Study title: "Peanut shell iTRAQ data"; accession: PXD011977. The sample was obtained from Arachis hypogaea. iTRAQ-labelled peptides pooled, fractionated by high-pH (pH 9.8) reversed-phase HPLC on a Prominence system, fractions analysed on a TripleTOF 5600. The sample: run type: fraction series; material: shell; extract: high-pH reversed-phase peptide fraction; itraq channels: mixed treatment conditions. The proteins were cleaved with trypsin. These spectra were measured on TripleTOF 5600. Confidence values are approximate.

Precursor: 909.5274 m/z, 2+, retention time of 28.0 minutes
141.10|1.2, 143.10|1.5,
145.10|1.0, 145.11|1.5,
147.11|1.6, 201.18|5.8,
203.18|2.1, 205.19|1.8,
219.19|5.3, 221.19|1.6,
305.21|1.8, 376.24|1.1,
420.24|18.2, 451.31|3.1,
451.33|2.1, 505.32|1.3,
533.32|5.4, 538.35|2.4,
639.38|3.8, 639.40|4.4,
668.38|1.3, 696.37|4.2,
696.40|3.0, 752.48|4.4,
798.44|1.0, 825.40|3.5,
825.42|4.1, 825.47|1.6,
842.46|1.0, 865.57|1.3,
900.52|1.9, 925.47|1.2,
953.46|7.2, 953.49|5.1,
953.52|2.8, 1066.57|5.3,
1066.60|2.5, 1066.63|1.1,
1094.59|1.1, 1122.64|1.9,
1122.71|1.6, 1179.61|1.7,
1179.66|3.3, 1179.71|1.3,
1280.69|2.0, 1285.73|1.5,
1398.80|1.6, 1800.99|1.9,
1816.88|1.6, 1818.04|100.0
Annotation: {"451.33": "y1", "538.35": "y2", "639.40": "y3", "752.48": "y4", "865.57": "y5", "1285.73": "y8", "1398.80": "y9", "420.24": "b1", "533.32": "b2", "696.40": "b3", "825.42": "b4", "953.49": "b5", "1066.57": "b6", "1179.66": "b7", "1280.69": "b8", "505.32": "a2", "900.52": "prec-H2O++", "1818.04": "prec", "305.21": "tag ion"}
Top hit: (+304.21)-DLYEQIITSK(+304.21) (confident, 99%)
PTMs: an iTRAQ 8-plex tag on the N-terminus and an iTRAQ 8-plex tag on K10; Chemical formula: C68[13C]14H136N18[15N]2O25; Calculated monoisotopic mass: 1817.0396 Da; Error: +0.4 ppm; Share of listed intensity explained: 71%; Backbone bonds with an ion: 9 of 9; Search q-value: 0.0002; Protein: Phosphoribulokinase (Ahy_Scaffold1g107368, A0A444WVJ5); Protein positions: 392-401